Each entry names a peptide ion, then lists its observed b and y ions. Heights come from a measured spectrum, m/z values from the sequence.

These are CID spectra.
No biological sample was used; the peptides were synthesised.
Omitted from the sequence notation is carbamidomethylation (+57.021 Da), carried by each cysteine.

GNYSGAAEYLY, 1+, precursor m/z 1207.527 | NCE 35
335.135 → 1 <b3>
422.167 → 4 <b4>
458.229 → 10 <y3>
479.188 → 3 <b5>
550.226 → 17 <b6>
587.271 → 29 <y4>
621.263 → 29 <b7>
658.308 → 27 <y5>
729.345 → 13 <y6>
750.305 → 110 <b8>
786.367 → 28 <y7>
873.399 → 49 <y8>
913.369 → 367 <b9>
1026.453 → 1000 <b10>
1036.462 → 45 <y9>
1150.505 → 1 <y10>

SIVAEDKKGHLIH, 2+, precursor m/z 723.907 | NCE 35
269.161 → 113 <y2>
300.192 → 111 <b3>
371.229 → 46 <b4>
372.200 → 19 <b7++>
382.245 → 60 <y3>
416.761 → 20 <y7++>
436.248 → 6 <b8++>
474.275 → 35 <y8++>
500.271 → 49 <b5>
519.304 → 56 <y4>
533.288 → 29 <b10++>
538.796 → 38 <y9++>
574.315 → 194 <y10++>
576.325 → 274 <y5>
589.830 → 94 <b11++>
615.298 → 181 <b6>
623.849 → 637 <y11++>
646.372 → 1000 <b12++>
680.391 → 107 <y12++>
704.420 → 208 <y6>
743.393 → 26 <b7>
832.515 → 414 <y7>
871.488 → 184 <b8>
928.510 → 70 <b9>
947.542 → 212 <y8>
1065.569 → 135 <b10>
1076.585 → 124 <y9>
1147.622 → 180 <y10>
1178.653 → 281 <b11>
1246.690 → 57 <y11>
1291.737 → 909 <b12>

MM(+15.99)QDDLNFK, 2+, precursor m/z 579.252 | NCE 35
261.158 → 6 <y4++>
279.083 → 204 <b2>
294.181 → 100 <y2>
376.185 → 2 <y6++>
407.142 → 58 <b3>
408.224 → 108 <y3>
440.214 → 20 <y7++>
513.732 → 457 <y8++>
521.308 → 180 <y4>
522.169 → 121 <b4>
636.335 → 120 <y5>
637.196 → 156 <b5>
750.280 → 62 <b6>
751.362 → 264 <y6>
864.323 → 64 <b7>
879.421 → 1000 <y7>
1011.391 → 58 <b8>
1026.456 → 85 <y8>